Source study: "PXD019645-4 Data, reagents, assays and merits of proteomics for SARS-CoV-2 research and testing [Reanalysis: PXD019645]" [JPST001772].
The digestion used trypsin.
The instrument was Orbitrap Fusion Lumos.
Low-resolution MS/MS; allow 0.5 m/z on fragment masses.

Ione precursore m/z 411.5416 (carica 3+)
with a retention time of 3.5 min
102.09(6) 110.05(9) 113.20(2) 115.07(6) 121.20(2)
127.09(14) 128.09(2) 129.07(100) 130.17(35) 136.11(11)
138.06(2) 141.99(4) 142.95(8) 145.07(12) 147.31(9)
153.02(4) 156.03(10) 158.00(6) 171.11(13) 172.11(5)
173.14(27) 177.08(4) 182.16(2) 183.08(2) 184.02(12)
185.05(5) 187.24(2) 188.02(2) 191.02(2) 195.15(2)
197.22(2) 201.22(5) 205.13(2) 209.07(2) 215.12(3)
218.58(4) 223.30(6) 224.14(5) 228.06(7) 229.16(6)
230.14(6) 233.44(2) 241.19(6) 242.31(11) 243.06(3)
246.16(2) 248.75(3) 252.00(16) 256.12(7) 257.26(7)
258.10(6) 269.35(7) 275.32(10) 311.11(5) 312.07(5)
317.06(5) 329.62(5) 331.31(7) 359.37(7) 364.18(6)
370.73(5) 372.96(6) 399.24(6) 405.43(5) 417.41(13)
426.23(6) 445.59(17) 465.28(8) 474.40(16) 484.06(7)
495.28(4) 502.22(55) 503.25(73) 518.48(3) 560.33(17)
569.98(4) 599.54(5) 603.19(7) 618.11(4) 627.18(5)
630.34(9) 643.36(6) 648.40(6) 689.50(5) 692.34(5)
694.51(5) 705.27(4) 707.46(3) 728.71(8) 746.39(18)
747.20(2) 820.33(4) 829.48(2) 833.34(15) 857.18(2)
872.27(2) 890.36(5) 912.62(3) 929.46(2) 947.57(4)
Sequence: LGDGGSGEDGLKK - almost certain
Molecular formula: C50H85N15O21 | Calculated monoisotopic mass: 1231.6044 Da | Precursor error: -1.2 ppm | Share of listed intensity explained: 28% | Bond coverage: 8 of 12 | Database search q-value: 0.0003 | Measured neutral mass: 1231.603 Da | Order not shown by the fragments: L1-G2, E8-L11
Peak assignments:
- 147.31: y1 +K
- 275.32: y2 +K
- 689.50: y6
- 746.39: y7 +G
- 833.34: y8 +S
- 417.41: y8²⁺
- 890.36: y9 +G
- 947.57: y10 +G
- 474.40: y10²⁺
- 171.11: b2 +LG
- 129.07: y1-H2O
- 445.59: y9²⁺ or y4
- 560.33: y5 or y12²⁺
- 747.20: y7 M+1